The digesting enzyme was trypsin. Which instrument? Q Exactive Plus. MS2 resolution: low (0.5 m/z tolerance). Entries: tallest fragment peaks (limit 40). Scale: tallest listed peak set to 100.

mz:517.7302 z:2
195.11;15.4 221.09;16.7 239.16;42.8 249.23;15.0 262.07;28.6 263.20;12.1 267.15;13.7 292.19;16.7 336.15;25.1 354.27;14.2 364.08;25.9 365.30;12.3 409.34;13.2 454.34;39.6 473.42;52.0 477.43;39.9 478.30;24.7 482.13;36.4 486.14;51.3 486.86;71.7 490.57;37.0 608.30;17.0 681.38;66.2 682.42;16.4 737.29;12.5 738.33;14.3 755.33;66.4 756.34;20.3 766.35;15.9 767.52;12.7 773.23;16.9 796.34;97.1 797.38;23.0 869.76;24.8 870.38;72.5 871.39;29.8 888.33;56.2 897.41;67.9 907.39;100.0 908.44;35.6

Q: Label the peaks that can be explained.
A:
262.07,y2
409.34,y3
681.38,y6
796.34,y7
897.41,y8
239.16,b2
354.27,b3
773.23,b7
888.33,b8
221.09,b2-H2O
336.15,b3-H2O
608.30,b6-H2O
755.33,b7-H2O
870.38,b8-H2O
682.42,y6 iso1
797.38,y7 iso1
871.39,b8-H2O iso1

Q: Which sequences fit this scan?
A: HTDGNTFDK - secure, 99%

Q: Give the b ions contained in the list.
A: b2, b3, b7 and b8.

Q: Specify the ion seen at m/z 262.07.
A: The ion y2 gives the peak at m/z 262.07; it corresponds to the last 2 residues (DK), charge 1+.